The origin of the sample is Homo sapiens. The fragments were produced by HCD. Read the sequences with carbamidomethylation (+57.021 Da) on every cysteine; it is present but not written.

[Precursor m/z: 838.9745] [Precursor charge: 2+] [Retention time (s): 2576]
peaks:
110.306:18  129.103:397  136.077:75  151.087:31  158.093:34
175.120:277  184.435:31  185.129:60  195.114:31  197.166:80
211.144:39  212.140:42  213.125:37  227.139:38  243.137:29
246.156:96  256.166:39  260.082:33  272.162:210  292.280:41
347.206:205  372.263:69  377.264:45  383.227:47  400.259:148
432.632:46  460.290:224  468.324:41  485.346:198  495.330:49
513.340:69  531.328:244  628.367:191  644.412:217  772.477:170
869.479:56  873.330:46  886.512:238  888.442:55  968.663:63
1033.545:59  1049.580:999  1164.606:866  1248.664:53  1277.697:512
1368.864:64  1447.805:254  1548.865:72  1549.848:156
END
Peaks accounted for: Imm-Y at 136.077, y(1)-NH3+ at 158.093, y(1)+ at 175.120, internal-LA at 185.129, b(2)-H2O+ at 212.140, b(2)-NH3+ at 213.125, y(2)+ at 246.156, internal-TGL at 272.162, y(3)+ at 347.206, a(4)+ at 372.263, b(4)-NH3+ at 383.227, b(4)+ at 400.259, y(4)+ at 460.290, a(5)+ at 485.346, b(5)-H2O+ at 495.330, b(5)+ at 513.340, y(5)+ at 531.328, b(6)+ at 628.367, y(6)+ at 644.412, y(7)+ at 772.477, y(8)-NH3+ at 869.479, y(8)+ at 886.512, b(8)-NH3+ at 888.442, b(9)+ at 1033.545, y(9)+ at 1049.580, y(10)+ at 1164.606, y(11)+ at 1277.697, y(13)+ at 1447.805, y(14)+ at 1548.865
Rank 1: KTGLIDYNQLALTAR
How sure: very strong
Also possible: none close
Elemental formula: C74H125N21O23
Theoretical neutral mass: 1675.9257 Da
Error: +5.2 ppm
Backbone bonds with an ion: 13 of 14
Source protein: Serine hydroxymethyltransferase, mitochondrial (SHMT2, P34897)
Position in protein: 200-214
Species: Homo sapiens
Measured neutral mass: 1675.934 Da
Order taken from the database: G3-L4